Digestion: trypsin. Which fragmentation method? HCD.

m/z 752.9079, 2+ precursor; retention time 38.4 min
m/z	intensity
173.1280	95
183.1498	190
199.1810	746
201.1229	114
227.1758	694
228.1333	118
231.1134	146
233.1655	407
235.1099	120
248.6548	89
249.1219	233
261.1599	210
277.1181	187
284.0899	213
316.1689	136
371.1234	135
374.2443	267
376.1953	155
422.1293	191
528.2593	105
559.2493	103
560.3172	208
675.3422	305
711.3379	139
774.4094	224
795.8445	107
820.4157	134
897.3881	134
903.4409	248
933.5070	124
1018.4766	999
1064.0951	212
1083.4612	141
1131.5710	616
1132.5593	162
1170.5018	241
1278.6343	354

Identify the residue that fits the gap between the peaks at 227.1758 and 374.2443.
The spacing of 147.0685 matches phenylalanine (F), whose residue mass is 147.0684.

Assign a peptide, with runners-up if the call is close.
ILFIDEVDAIGGSR (confident)

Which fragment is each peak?
- 199.1810: a2
- 227.1758: b2
- 228.1333: int(IGG)
- 233.1655: int(LF-28)
- 261.1599: int(LF)
- 374.2443: b3
- 376.1953: y4
- 560.3172: y6
- 675.3422: y7
- 774.4094: y8
- 903.4409: y9
- 1018.4766: y10
- 1131.5710: y11
- 1278.6343: y12

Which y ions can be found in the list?
y4, y6, y7, y8, y9, y10, y11 and y12.

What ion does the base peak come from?
You are looking at y10 at m/z 1018.4766, which corresponds to the last 10 residues (DEVDAIGGSR), charge 1+.